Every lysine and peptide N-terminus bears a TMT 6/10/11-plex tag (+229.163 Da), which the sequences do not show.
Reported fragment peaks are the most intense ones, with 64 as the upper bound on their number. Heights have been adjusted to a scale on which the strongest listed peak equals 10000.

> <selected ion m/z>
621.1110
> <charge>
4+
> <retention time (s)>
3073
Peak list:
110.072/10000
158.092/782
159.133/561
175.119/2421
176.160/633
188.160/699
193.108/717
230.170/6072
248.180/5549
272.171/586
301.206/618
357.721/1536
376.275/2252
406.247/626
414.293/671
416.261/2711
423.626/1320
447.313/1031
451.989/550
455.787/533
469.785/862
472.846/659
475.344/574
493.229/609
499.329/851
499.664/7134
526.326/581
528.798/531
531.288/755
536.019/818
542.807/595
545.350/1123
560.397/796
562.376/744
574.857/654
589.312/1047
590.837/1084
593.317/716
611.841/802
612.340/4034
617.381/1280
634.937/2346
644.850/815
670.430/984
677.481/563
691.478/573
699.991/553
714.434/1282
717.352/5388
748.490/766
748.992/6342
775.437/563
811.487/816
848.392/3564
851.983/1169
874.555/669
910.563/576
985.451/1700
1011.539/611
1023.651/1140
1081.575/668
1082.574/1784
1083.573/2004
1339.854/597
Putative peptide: KKPLNIDHMGEDQLR, confident, 99%
Formula: C100[13C]12H188N27[15N]3O30S
Calculated mass: 2480.4142 Da
Bond coverage: 9 of 14
Species: Equus caballus
Observed mass: 2480.415 Da
Residues the ladder does not order: K1-K2, P3-N5, G10-E11, Q13-L14
Fragment annotation:
ion	m/z
imm H	110.072
y1-NH3	158.092
y1	175.119
intact tag	230.170
y3	416.261
b5 3+	423.626
b2 2+	472.846
y8 2+	493.229
b7 3+	499.664
y4	531.288
b8 3+	545.350
b5 2+	634.937
b6 2+	691.478
y6	717.352
b7 2+	748.992
y7	848.392
y8	985.451

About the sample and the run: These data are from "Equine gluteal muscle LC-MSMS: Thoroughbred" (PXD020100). Sample organism: Equus caballus. Sample details: strain: Thoroughbred; material: gluteus medius muscle; mixed groups: 5 RER-susceptible and 5 control horses in one TMT11 multiplex. Protein cleavage by trypsin. Acquisition was done on Q Exactive HF.